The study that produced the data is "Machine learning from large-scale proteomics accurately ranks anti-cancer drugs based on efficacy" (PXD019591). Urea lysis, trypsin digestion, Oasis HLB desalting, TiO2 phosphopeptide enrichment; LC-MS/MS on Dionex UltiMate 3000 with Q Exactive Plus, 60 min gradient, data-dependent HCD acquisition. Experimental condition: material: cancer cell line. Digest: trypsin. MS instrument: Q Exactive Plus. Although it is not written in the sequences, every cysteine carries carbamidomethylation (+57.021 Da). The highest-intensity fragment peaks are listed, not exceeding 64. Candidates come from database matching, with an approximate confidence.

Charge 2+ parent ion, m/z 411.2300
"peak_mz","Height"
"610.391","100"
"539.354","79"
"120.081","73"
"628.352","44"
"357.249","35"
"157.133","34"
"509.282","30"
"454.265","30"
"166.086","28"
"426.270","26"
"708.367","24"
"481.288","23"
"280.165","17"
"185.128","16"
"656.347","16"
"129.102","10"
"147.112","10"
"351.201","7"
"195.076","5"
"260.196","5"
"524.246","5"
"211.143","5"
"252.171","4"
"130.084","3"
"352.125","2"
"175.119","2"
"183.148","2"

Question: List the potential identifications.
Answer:
1) IAIS(ph)PLK, probability 99%

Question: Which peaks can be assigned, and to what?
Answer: 610.39 y6-H3PO4 | 539.35 y5-H3PO4 | 357.25 y3 | 157.13 a2 | 426.27 y4-H3PO4 | 708.37 y6 | 185.13 b2 | 129.10 y1-H2O | 147.11 y1 | 260.20 y2 | 524.25 y4 | 211.14 PL internal | 130.08 y1-NH3 | 352.13 AIS(ph) internal | 183.15 PL-CO internal

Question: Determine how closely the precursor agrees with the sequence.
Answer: Taking 411.2303 as the calculated m/z, the error equals -0.6 ppm.

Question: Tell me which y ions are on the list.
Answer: y1, y2, y3, y4 and y6.

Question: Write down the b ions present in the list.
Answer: b2.

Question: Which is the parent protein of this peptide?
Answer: Protein lin-54 homolog (LIN54, Q6MZP7), residues 307 to 313.